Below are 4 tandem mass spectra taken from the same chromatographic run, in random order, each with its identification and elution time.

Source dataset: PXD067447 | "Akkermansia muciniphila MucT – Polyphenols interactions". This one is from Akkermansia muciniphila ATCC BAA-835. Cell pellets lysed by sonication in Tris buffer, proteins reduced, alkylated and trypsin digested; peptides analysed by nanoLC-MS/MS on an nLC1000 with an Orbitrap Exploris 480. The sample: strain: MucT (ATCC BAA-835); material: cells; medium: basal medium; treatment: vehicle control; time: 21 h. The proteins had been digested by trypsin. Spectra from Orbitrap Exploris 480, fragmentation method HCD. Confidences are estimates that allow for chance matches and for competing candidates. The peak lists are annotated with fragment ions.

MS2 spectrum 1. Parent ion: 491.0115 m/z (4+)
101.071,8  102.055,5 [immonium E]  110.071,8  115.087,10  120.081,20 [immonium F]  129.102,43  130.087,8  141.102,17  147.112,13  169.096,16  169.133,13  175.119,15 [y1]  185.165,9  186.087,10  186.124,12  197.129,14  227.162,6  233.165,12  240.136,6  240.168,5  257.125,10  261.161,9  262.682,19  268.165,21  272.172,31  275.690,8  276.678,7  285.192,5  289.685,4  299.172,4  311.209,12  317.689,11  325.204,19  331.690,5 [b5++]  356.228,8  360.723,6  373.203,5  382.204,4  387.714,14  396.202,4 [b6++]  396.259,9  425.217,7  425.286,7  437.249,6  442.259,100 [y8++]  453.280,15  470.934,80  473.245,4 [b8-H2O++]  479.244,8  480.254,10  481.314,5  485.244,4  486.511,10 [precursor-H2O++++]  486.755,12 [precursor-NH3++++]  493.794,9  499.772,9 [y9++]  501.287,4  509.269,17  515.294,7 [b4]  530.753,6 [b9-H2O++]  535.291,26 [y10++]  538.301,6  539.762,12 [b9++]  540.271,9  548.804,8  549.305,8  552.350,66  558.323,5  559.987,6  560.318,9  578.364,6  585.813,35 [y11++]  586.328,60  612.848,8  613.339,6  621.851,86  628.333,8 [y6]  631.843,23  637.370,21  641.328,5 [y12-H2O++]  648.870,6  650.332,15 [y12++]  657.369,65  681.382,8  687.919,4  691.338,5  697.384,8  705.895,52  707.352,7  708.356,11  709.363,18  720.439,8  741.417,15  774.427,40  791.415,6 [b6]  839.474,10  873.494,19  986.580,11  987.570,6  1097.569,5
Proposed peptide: TRKEFETADVRGGLPER, probability 98%
Probable co-eluting peptide: VGKPVAPAAGQLVHKGSFAK (4+), giving y1 147.11, b3 285.19, b5 481.31, y5 509.27, b6 552.35, y6 637.37, b8 720.44, y7 774.43, y8 873.49, y9 986.58
tR = 15.3 min

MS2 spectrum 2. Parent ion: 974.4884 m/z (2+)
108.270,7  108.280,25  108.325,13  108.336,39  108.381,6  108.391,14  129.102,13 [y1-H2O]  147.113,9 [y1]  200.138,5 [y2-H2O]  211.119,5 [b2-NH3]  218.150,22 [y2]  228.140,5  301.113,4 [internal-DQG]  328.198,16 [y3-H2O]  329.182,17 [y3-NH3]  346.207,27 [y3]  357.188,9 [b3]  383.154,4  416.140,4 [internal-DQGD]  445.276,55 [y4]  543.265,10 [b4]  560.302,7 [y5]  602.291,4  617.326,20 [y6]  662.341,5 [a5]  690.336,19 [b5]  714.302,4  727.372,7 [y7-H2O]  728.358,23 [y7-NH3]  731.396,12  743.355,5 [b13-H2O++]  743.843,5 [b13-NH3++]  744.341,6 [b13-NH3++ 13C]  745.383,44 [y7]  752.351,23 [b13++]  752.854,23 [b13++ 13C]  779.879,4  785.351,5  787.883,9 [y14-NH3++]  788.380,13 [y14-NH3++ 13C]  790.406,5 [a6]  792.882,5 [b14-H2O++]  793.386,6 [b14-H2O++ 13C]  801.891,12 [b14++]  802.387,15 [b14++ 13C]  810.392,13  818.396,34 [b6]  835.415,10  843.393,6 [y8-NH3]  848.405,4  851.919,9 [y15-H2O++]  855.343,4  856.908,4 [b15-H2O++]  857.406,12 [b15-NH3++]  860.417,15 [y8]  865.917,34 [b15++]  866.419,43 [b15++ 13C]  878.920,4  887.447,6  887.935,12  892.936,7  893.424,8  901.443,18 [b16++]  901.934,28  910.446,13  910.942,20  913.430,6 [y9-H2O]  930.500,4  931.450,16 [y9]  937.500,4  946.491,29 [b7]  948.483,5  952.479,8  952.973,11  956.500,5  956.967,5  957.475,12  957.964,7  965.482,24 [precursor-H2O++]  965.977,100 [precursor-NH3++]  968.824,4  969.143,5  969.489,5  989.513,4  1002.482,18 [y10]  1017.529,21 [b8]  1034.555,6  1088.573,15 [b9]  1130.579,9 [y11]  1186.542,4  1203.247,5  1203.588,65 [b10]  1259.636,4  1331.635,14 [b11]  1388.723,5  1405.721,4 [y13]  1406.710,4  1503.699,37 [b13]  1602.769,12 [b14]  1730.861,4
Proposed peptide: AREWFQKAADQGDVQAK, probability 99%
tR = 18.4 min

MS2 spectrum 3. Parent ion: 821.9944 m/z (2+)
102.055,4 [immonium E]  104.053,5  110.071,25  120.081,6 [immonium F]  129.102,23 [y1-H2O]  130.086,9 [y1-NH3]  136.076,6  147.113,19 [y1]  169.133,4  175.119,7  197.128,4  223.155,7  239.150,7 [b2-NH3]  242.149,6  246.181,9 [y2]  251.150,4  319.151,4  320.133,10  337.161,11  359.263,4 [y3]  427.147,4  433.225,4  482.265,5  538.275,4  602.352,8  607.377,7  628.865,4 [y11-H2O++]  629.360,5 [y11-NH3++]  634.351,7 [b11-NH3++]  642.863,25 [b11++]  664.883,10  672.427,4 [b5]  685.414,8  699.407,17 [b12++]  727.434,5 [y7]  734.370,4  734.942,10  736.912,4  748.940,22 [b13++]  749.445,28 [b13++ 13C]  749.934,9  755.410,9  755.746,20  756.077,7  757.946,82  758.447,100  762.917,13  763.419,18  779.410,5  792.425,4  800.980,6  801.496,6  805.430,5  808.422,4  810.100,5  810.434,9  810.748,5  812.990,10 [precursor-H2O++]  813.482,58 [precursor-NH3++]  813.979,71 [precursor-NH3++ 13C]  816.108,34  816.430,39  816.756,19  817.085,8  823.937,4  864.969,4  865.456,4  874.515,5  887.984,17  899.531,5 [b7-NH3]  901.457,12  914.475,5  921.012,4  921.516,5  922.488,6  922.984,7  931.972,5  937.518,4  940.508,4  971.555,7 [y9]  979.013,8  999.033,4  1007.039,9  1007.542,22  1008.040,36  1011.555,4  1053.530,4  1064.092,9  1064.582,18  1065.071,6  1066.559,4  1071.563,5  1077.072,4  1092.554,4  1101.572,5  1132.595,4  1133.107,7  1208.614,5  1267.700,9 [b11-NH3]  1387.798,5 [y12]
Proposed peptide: VRLFRPFPAAELVK, probability 99%
tR = 29.8 min

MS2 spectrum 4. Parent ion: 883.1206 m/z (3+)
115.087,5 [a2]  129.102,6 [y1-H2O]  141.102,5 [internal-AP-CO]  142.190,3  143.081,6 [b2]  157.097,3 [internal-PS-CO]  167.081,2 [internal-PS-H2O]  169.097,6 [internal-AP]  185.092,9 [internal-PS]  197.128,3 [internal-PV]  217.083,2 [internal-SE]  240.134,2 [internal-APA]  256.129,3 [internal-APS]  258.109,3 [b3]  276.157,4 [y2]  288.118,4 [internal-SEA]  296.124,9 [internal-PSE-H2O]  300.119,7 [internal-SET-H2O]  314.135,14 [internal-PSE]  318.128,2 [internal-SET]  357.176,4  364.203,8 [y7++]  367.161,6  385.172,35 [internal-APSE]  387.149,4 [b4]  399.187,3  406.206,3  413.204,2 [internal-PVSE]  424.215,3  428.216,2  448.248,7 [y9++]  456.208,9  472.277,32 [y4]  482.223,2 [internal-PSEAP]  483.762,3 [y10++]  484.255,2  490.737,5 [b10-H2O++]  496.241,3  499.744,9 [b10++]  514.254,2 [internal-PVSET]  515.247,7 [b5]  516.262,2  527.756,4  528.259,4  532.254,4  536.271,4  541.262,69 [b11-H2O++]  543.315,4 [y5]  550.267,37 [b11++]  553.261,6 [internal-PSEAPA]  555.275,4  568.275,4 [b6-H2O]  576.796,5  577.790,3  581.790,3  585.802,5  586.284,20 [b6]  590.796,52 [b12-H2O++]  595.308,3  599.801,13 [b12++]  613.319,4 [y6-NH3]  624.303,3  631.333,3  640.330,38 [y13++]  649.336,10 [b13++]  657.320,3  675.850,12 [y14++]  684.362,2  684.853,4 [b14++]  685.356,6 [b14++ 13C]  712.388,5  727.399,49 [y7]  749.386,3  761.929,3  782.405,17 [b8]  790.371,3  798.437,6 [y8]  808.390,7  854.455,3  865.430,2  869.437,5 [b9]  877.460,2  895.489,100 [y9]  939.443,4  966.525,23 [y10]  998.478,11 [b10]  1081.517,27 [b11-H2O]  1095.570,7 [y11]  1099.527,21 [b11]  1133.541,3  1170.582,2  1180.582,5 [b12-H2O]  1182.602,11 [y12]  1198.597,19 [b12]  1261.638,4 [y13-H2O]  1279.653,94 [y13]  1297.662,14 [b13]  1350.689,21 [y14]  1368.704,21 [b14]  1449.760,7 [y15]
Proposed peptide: AADEKAPVSETVVAPSEAPAPSAPVEK, probability 99%
tR = 21.1 min